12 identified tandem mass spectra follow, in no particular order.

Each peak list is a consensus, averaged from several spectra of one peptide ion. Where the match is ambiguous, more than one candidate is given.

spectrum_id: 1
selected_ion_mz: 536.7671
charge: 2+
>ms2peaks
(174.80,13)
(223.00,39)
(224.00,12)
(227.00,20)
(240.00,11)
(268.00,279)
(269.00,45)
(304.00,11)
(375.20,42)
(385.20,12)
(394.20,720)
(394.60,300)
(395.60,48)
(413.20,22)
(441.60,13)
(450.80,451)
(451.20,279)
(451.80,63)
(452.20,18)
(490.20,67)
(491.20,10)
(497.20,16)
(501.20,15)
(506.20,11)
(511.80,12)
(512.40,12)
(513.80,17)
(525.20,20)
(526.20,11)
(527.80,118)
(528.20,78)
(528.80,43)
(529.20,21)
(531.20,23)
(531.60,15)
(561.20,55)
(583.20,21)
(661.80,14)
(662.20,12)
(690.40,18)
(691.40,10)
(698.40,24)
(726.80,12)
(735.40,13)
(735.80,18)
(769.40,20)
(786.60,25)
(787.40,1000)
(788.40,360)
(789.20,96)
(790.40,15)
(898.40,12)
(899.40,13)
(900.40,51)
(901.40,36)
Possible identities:
1) ATLPEADAER	confident
Molecular formula: C44H73N13O18 | Explained intensity: 69% | Residues the ladder does not order: A1-T2, P4-E5, A8-R10
Annotated peaks: b(3)-H2O at 268.00 | y(3) at 375.20 | y(7)++ at 394.20 | y(8)++ at 450.80 | y(4) at 490.20 | y(4) isotope at 491.20 | p-H2O++ at 527.80 | y(5) at 561.20 | b(6) at 583.20 | b(7) at 698.40 | y(7) at 787.40 | y(7) isotope at 788.40 | y(8) at 900.40 | y(8) isotope at 901.40

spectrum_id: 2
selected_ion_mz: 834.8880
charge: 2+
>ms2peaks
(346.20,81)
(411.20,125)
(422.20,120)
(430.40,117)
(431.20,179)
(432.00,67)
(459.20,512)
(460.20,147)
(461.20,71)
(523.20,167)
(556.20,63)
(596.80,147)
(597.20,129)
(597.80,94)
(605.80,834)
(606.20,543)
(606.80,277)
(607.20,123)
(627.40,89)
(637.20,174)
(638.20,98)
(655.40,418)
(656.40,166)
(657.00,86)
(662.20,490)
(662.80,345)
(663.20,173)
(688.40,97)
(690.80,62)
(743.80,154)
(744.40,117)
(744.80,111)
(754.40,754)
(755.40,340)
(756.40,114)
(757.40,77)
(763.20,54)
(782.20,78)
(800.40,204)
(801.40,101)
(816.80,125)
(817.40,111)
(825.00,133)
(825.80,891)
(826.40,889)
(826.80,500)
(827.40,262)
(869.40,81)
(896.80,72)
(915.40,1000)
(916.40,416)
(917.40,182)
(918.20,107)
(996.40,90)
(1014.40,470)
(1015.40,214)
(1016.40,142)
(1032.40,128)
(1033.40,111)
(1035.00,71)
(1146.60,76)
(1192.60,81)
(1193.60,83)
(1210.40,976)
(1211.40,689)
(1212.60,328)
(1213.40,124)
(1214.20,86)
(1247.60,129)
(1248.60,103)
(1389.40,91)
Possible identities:
1) Q[-17.0265]AYLPVVDYNTC[+57.0215]SR	confident
Molecular formula: C73H109N19O24S | Explained intensity: 62% | Residues the ladder does not order: Q1-A2, C12-R14
Annotated peaks: b(3) at 346.20 | y(3) at 422.20 | a(4) at 431.20 | b(4) at 459.20 | b(4) isotope at 460.20 | y(4) at 523.20 | b(5) at 556.20 | y(10)++ at 605.80 | a(6) at 627.40 | y(5) at 637.20 | b(6) at 655.40 | b(6) isotope at 656.40 | y(11)++ at 662.20 | y(12)++ at 743.80 | b(7) at 754.40 | b(7) isotope at 755.40 | y(6)-H2O at 782.20 | y(6) at 800.40 | y(6) isotope at 801.40 | p-H2O++ at 825.80 | b(8) at 869.40 | y(7) at 915.40 | y(7) isotope at 916.40 | y(8)-H2O at 996.40 | y(8) at 1014.40 | y(8) isotope at 1015.40 | b(9) at 1032.40 | b(10) at 1146.60 | y(10)-H2O at 1192.60 | y(10)-NH3 at 1193.60 | y(10) at 1210.40 | y(10) isotope at 1211.40 | b(11) at 1247.60 | b(11) isotope at 1248.60

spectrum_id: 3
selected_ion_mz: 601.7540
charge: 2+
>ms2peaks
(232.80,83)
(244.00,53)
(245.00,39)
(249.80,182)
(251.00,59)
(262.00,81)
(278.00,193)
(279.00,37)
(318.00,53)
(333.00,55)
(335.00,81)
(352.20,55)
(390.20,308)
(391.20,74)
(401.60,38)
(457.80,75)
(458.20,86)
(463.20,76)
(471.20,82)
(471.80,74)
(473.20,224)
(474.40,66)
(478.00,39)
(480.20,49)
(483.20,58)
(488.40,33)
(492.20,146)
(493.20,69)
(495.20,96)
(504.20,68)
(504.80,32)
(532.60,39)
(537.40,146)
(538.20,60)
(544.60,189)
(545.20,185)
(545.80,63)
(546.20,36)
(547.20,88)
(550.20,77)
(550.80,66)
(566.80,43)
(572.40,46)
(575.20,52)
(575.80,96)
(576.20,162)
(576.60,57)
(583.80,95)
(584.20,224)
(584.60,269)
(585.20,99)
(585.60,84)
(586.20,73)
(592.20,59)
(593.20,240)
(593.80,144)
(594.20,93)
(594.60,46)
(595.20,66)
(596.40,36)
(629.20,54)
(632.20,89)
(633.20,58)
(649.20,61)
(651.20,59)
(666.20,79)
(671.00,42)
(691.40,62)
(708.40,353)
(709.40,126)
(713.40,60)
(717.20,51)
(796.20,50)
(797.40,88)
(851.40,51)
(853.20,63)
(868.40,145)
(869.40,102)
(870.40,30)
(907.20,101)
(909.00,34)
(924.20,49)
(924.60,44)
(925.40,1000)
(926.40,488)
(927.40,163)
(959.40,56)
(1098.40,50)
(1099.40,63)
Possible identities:
1) NYGC[+57.0215]GNFGASR	confident
Molecular formula: C49H71N17O17S | Explained intensity: 36% | Residues the ladder does not order: N1-Y2, G5-N6, G8-R11
Annotated peaks: b(2) at 278.00 | y(4) at 390.20 | y(4) isotope at 391.20 | b(4) at 495.20 | y(5) at 537.40 | b(6)-NH3 at 649.20 | b(6) at 666.20 | y(7)-NH3 at 691.40 | y(7) at 708.40 | y(7) isotope at 709.40 | b(7)-NH3 at 796.20 | y(8)-NH3 at 851.40 | y(8) at 868.40 | y(8) isotope at 869.40 | y(9) at 925.40 | y(9) isotope at 926.40

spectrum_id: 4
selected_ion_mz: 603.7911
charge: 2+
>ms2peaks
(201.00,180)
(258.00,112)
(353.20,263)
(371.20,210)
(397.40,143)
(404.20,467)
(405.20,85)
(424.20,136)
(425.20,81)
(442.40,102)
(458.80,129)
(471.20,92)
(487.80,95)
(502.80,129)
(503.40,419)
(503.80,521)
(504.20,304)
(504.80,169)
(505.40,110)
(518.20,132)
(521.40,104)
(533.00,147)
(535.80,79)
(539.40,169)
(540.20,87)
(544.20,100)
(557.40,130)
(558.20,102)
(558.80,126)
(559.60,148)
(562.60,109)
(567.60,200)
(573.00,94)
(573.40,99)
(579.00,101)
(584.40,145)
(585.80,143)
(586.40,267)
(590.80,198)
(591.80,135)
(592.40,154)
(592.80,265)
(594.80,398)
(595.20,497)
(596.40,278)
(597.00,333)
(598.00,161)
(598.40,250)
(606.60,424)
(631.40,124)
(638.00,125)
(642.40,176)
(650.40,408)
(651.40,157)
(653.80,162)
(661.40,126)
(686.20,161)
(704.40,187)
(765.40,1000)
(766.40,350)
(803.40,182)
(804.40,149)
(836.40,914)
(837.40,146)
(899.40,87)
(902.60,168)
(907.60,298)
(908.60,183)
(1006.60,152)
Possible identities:
1) AEVAADFVNDR	confident
Molecular formula: C51H79N15O19 | Explained intensity: 49% | Protein match: NEDD8-activating enzyme E1 catalytic subunit (uba3, Q7ZVX6) | Location: 124-134 | Residues the ladder does not order: A1-E2, N9-R11
Annotated peaks: b(2) at 201.00 | b(4)-H2O at 353.20 | b(4) at 371.20 | y(3) at 404.20 | y(3) isotope at 405.20 | b(5)-H2O at 424.20 | b(5) at 442.40 | y(4) at 503.40 | y(9)++ at 503.80 | b(6) at 557.40 | p-H2O++ at 595.20 | y(5) at 650.40 | y(5) isotope at 651.40 | b(7) at 704.40 | y(6) at 765.40 | y(6) isotope at 766.40 | b(8) at 803.40 | y(7) at 836.40 | y(7) isotope at 837.40 | b(9)-H2O at 899.40 | y(8) at 907.60 | y(8) isotope at 908.60 | y(9) at 1006.60

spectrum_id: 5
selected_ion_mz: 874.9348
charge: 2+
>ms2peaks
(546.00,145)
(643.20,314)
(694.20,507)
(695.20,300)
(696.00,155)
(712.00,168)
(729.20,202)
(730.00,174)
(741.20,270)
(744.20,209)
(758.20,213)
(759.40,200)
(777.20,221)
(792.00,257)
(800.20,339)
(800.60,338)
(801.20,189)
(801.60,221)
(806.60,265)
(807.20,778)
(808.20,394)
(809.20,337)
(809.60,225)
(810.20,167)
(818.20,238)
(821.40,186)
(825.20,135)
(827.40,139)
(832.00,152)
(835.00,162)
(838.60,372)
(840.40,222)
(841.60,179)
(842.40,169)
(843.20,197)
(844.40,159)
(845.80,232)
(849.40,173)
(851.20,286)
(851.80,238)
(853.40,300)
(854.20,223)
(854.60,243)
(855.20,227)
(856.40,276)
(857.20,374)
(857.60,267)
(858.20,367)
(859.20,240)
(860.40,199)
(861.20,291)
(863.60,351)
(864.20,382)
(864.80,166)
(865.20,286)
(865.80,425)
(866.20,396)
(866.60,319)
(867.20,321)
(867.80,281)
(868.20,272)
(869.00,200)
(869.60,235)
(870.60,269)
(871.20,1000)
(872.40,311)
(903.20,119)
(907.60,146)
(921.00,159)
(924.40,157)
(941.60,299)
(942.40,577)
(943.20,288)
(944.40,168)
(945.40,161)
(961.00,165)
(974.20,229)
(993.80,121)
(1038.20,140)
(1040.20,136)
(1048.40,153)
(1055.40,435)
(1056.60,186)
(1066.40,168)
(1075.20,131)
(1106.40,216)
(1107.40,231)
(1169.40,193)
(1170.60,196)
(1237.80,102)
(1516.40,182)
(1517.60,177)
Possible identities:
1) ALSEELDLALNDMTTL	probable
Molecular formula: C74H125N17O29S | Explained intensity: 26% | Residues the ladder does not order: A1-L6, D12-L16
Annotated peaks: b(6) at 643.20 | y(6) at 694.20 | y(6) isotope at 695.20 | b(7) at 758.20 | y(7) at 807.20 | y(7) isotope at 808.20 | b(8)-H2O at 853.40 | p-H2O++ at 865.80 | b(8) at 871.20 | b(9)-H2O at 924.40 | b(9) at 942.40 | b(10) at 1055.40 | b(10) isotope at 1056.60 | y(10) at 1106.40 | b(11) at 1169.40

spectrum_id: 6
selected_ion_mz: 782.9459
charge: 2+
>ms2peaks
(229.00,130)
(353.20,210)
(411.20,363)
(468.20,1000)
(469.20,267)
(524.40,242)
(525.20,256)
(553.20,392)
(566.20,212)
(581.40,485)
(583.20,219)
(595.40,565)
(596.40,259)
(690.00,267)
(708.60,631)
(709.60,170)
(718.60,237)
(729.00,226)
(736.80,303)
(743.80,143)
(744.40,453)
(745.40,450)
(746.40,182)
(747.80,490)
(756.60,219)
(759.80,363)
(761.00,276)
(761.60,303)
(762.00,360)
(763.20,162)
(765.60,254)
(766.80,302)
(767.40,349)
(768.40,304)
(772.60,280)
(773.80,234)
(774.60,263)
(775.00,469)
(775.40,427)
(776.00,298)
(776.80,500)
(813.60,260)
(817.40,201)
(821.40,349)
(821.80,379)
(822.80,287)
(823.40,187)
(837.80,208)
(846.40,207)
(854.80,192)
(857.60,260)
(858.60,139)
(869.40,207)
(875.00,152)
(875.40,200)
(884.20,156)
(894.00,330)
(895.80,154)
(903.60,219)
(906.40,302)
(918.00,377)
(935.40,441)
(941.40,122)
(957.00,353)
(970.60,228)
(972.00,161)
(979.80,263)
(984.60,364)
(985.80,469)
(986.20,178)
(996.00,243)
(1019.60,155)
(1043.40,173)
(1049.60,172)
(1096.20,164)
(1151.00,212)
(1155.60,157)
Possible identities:
1) Q[-17.0265]LQDLYLIAIVHR	confident
Molecular formula: C73H117N19O19 | Explained intensity: 27% | Residues the ladder does not order: Q1-Q3, V11-R13
Annotated peaks: b(3) at 353.20 | y(3) at 411.20 | b(4) at 468.20 | b(4) isotope at 469.20 | y(4) at 524.40 | b(5) at 581.40 | y(5) at 595.40 | y(5) isotope at 596.40 | y(6) at 708.60 | y(6) isotope at 709.60 | b(6) at 744.40 | y(7) at 821.80 | b(7) at 857.60 | b(7) isotope at 858.60 | b(8) at 970.60 | y(8) at 984.60

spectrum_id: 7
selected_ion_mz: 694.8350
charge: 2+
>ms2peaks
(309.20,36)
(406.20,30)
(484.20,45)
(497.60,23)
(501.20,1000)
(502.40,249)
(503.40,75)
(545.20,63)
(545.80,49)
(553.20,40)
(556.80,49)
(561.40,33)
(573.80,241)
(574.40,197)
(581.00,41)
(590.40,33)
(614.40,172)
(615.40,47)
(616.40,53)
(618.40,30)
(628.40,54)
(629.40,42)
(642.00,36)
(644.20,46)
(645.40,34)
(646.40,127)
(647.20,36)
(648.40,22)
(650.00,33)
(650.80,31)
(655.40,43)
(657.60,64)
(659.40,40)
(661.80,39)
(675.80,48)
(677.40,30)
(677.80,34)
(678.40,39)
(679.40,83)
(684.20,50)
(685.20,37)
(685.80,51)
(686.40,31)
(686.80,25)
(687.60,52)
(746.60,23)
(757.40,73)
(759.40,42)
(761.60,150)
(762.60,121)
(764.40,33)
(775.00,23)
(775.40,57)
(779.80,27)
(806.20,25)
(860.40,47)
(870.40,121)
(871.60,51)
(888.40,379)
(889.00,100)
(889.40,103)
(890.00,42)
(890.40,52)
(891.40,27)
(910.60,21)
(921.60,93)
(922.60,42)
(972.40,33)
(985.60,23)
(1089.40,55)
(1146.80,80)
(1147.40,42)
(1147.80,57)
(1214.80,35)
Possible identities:
1) LEGPAC[+57.0215]FIPNDR	confident
Molecular formula: C60H93N17O19S | Explained intensity: 49% | Residues the ladder does not order: L1-E2, G3-A5, N10-R12
Annotated peaks: y(4) at 501.20 | y(4) isotope at 502.40 | y(10)++ at 573.80 | y(5) at 614.40 | y(5) isotope at 615.40 | b(6) at 628.40 | b(7)-H2O at 757.40 | y(6) at 761.60 | b(7) at 775.40 | b(8)-H2O at 870.40 | b(8)-H2O isotope at 871.60 | b(8) at 888.40 | y(7) at 921.60 | y(7) isotope at 922.60 | b(9) at 985.60

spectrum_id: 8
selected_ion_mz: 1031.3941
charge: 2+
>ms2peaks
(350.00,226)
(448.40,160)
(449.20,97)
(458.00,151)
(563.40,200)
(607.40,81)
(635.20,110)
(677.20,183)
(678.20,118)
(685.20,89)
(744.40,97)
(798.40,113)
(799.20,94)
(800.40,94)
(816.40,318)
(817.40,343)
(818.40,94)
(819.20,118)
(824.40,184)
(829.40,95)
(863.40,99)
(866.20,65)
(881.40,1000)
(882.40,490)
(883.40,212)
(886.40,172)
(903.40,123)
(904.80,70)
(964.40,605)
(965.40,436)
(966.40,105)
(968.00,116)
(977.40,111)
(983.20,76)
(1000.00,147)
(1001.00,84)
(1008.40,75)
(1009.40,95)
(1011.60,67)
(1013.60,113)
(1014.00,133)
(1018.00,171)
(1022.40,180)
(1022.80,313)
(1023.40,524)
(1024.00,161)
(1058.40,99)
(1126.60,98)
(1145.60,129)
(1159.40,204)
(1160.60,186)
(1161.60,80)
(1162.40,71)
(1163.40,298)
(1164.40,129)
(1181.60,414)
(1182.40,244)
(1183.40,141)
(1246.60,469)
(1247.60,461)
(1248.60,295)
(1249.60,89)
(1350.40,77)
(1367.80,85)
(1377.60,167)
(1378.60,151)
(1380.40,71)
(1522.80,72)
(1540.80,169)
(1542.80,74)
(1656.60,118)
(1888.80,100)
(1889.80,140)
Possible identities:
1) GDYADYMSMFGM[+15.9949]NDC[+57.0215]IR	confident
Molecular formula: C85H124N22O30S4 | Explained intensity: 48% | Residues the ladder does not order: G1-D2, Y3-D5, M9-F10, C15-R17
Annotated peaks: y(3) at 448.40 | y(4) at 563.40 | y(5) at 677.20 | b(6) at 685.20 | b(7)-H2O at 798.40 | b(7) at 816.40 | y(6) at 824.40 | y(7)-H2O at 863.40 | y(7) at 881.40 | y(7) isotope at 882.40 | b(8) at 903.40 | y(8)-NH3 at 1011.60 | p-H2O++ at 1022.80 | y(9) at 1159.40 | y(9) isotope at 1160.60 | b(10)-H2O at 1163.40 | b(10)-H2O isotope at 1164.40 | b(10) at 1181.60 | b(10) isotope at 1182.40 | y(10) at 1246.60 | y(10) isotope at 1247.60 | y(11) at 1377.60 | y(11) isotope at 1378.60 | y(12)-H2O at 1522.80 | y(12) at 1540.80 | y(15) at 1889.80

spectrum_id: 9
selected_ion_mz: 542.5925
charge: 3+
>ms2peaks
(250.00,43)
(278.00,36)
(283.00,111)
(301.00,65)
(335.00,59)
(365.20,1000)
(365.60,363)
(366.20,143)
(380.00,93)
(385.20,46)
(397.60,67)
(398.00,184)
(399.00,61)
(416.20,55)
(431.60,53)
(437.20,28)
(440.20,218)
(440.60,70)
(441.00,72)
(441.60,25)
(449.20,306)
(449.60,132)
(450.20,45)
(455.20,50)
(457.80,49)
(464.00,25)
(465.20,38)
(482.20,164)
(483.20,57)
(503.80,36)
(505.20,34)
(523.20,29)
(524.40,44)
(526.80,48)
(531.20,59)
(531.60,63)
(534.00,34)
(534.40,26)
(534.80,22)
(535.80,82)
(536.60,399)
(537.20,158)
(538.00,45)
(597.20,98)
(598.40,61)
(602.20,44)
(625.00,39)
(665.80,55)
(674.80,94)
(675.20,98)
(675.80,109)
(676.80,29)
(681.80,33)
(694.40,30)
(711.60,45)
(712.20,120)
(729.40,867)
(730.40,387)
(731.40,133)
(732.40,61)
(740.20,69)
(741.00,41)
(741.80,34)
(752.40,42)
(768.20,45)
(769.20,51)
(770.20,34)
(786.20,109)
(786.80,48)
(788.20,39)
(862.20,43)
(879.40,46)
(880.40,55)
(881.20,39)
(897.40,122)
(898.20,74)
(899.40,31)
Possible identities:
1) NYGFDDGQPC[+57.0215]LIVK	confident
Molecular formula: C72H108N18O23S | Explained intensity: 50% | Residues the ladder does not order: N1-Y2, G3-F4, P9-K14
Annotated peaks: b(2) at 278.00 | y(6)++ at 365.20 | b(8)-H2O++ at 440.20 | b(8)++ at 449.20 | b(4)-NH3 at 465.20 | b(4) at 482.20 | b(4) isotope at 483.20 | p-H2O+++ at 536.60 | b(5) at 597.20 | y(12)++ at 675.20 | b(6) at 712.20 | y(6) at 729.40 | y(6) isotope at 730.40 | b(7) at 769.20 | b(8) at 897.40

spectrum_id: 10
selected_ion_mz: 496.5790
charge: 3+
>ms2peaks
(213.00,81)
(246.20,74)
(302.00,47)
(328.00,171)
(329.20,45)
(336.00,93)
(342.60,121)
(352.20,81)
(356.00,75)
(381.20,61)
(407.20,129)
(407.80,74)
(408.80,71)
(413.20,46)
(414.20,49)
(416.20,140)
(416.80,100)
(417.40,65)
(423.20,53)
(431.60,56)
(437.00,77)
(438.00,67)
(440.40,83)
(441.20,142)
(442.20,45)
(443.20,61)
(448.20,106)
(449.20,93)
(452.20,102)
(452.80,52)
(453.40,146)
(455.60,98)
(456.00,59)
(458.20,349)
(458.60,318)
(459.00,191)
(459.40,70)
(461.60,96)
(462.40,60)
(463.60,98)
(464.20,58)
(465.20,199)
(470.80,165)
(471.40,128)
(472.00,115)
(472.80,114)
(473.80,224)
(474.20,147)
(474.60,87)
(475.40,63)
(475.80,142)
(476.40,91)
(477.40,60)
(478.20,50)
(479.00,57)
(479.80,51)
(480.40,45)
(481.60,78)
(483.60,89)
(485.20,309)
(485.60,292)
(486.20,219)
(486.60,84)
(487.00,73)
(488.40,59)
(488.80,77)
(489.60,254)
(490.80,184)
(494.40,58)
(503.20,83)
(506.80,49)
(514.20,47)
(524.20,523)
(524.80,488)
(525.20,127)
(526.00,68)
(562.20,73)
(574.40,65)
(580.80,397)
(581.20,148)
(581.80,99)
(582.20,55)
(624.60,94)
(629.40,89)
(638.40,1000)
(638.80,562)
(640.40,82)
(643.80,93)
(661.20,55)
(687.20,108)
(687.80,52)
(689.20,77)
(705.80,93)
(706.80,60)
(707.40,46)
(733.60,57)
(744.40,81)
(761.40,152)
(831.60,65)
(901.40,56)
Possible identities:
1) DPDITDEEQAVKK	confident
Molecular formula: C62H102N16O26 | Explained intensity: 26% | Residues the ladder does not order: Q9-K13
Annotated peaks: b(2) at 213.00 | b(3) at 328.00 | y(7)++ at 416.20 | b(4)-H2O at 423.20 | b(4) at 441.20 | b(4) isotope at 442.20 | b(8)++ at 458.20 | y(8)++ at 473.80 | y(9)++ or b(5)-H2O at 524.20 | y(10)++ at 580.80 | y(11)++ at 638.40 | y(12)++ at 687.20 | y(7) at 831.60

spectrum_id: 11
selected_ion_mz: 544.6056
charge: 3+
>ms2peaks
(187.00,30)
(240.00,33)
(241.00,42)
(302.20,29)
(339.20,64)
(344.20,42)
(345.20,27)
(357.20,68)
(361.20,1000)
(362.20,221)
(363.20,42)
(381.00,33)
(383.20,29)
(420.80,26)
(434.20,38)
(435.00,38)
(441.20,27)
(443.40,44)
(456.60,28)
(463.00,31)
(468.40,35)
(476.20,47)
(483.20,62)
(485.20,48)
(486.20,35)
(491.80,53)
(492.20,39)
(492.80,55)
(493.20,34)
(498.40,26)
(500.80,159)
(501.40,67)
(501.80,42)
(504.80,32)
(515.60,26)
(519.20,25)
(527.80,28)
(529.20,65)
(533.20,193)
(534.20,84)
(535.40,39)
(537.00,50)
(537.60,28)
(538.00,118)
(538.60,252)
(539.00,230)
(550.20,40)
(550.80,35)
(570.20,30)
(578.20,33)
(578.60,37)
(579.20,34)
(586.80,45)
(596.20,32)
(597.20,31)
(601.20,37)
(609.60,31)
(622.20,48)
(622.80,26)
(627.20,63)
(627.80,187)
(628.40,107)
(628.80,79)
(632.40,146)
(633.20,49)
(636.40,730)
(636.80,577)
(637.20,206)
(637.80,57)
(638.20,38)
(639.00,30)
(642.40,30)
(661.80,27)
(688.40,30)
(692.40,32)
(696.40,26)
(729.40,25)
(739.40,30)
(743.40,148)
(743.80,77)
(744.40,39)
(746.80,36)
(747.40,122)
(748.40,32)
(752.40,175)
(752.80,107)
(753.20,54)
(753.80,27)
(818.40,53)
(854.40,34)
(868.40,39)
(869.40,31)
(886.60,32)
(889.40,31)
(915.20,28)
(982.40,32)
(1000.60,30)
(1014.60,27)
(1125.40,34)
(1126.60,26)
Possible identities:
1) KEVKEEAADVGDWR	confident
Molecular formula: C70H110N20O25 | Explained intensity: 47% | Residues the ladder does not order: E2-V3, K4-E6, W13-R14
Annotated peaks: b(3) at 357.20 | y(2) at 361.20 | y(2) isotope at 362.20 | y(3) at 476.20 | b(9)++ or y(9)-H2O++ at 500.80 | y(4) at 533.20 | y(4) isotope at 534.20 | p-H2O+++ at 538.60 | b(12)-NH3++ or b(12)-H2O++ at 627.80 | y(5) at 632.40 | b(12)++ at 636.40 | b(6) at 743.40 | y(6) at 747.40 | y(6) isotope at 748.40 | y(13)++ at 752.40 | y(7) at 818.40 | y(8) at 889.40 | b(9) at 1000.60

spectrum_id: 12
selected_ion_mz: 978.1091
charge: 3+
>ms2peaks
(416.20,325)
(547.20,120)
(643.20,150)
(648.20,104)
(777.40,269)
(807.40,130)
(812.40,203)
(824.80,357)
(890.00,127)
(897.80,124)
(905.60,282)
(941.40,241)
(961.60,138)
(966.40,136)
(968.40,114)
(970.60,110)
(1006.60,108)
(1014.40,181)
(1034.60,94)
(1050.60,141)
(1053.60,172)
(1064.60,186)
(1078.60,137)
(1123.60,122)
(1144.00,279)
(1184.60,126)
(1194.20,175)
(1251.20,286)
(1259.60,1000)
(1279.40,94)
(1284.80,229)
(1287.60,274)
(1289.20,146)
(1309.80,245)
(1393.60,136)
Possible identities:
1) HIDC[+57.0215]APIYANEPEIGEAFQETMGPDK	confident
Molecular formula: C127H190N32O44S2 | Explained intensity: 51% | Protein match: Aldo-keto reductase family 1 member A1-B (akr1a1b, Q568L5) | Location: 42-67 | Residues the ladder does not order: H1-I7, A9-E11, P12-I14, G15-E16, P24-D25
Annotated peaks: y(4) at 416.20 | y(5) at 547.20 | b(11)++ at 643.20 | y(6) at 648.20 | y(7) at 777.40 | b(7) at 807.40 | b(14)++ at 812.40 | y(15)++ at 824.80 | y(8) or b(16)++ at 905.60 | b(17)++ at 941.40 | b(8) at 970.60 | b(18)++ at 1014.40 | y(9)-H2O at 1034.60 | b(19)++ at 1078.60 | y(10) at 1123.60 | b(21)-H2O++ at 1184.60 | b(23)++ at 1287.60 | y(12) at 1309.80 | b(25)++ at 1393.60

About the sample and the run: Origin (species): Danio rerio. Fragmentation: CID. MS2 resolution: low (0.5 m/z tolerance).